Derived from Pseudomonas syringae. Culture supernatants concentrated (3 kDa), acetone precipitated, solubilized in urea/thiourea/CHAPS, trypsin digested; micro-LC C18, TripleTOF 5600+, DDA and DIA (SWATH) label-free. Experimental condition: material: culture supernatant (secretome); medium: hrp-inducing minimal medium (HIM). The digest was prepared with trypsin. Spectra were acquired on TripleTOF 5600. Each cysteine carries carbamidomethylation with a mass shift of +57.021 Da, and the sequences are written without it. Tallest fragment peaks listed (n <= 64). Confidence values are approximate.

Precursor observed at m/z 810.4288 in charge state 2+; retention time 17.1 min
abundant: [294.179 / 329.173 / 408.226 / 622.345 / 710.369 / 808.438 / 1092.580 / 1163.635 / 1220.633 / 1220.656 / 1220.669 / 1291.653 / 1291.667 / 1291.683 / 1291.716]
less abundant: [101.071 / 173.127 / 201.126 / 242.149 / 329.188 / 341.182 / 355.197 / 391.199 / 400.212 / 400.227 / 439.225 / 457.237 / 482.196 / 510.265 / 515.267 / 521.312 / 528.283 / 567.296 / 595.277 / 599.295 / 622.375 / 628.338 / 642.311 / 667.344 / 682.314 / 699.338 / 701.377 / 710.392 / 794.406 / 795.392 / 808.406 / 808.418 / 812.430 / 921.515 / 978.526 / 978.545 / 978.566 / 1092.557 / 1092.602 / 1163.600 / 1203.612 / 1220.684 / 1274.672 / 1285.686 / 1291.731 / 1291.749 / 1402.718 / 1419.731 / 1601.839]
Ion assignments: 101.071 -> imm(Q), 173.127 -> a2, 201.126 -> b2, 242.149 -> internal LQ, 294.179 -> y2, 329.188 -> b3, 391.199 -> y3-NH3, 400.212 -> b4, 408.226 -> y3, 439.225 -> b5-H2O, 457.237 -> b5, 510.265 -> b6-H2O, 521.312 -> y4, 528.283 -> b6, 622.345 -> y5, 642.311 -> b7, 682.314 -> b8-NH3, 699.338 -> b8, 701.377 -> y13-H2O^2, 710.369 -> y13^2, 794.406 -> b9-H2O, 795.392 -> b9-NH3, 808.438 -> y6, 812.430 -> b9, 921.515 -> y7, 978.545 -> y8, 1092.580 -> y9, 1163.635 -> y10, 1203.612 -> y11-NH3, 1220.633 -> y11, 1274.672 -> y12-NH3, 1291.683 -> y12, 1402.718 -> y13-NH3, 1419.731 -> y13
Ranking: {"SLQAGANGIWTLNFK": "99%"}
Modified residues: none
Chemical formula: C74H114N20O21
Precursor error: -2.3 ppm
Explained intensity: 58%
Backbone bonds with an ion: 12 of 14
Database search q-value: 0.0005
Source protein: DUF3108 domain-containing protein (YA0595_06755, A0AAW4DSW0)
Organism: Pseudomonas syringae
Precursor neutral mass: 1618.843 Da
Residues the ladder does not order: S1-L2, F14-K15